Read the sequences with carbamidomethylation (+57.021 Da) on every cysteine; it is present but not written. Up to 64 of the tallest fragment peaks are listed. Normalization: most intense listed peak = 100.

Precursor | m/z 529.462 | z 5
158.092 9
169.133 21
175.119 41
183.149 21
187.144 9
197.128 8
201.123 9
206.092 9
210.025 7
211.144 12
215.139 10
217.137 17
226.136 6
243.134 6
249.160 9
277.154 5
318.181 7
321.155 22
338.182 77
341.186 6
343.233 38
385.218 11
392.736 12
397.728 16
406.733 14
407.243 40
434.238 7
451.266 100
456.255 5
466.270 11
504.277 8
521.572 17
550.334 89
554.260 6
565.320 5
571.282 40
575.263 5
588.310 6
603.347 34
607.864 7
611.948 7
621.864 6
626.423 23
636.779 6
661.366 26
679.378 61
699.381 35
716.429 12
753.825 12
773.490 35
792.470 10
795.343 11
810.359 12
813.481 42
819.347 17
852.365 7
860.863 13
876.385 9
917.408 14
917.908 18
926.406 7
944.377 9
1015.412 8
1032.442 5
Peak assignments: {"175.119": "y1", "338.182": "y2", "451.266": "y3", "226.136": "y3++", "550.334": "y4", "679.378": "y5", "944.377": "b8", "1015.412": "b9", "636.779": "b11++", "753.825": "b13++", "819.347": "b14++", "926.406": "b16++", "158.092": "y1-NH3", "321.155": "y2-NH3", "434.238": "y3-NH3", "661.366": "y5-H2O", "917.408": "b16-H2O++", "917.908": "b16-NH3++", "187.144": "int(LT-CO)", "197.128": "int(LT-H2O)", "215.139": "int(LT)", "243.134": "int(IE)", "249.160": "int(LY-CO)", "277.154": "int(LY)"}
Shortlist:
- MDKTSHEDAKESFMLTIEVLYR | 99%
PTMs: none
Chemical formula: C115H183N29O38S2
Calculated mass: 2642.2720 Da
Order not shown by the fragments: M1-D8, K10-E11, S12-F13, L15-T16

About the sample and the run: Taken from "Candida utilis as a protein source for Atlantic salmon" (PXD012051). Organism: Salmo salar. Digestion enzyme: trypsin. Which instrument? Q Exactive.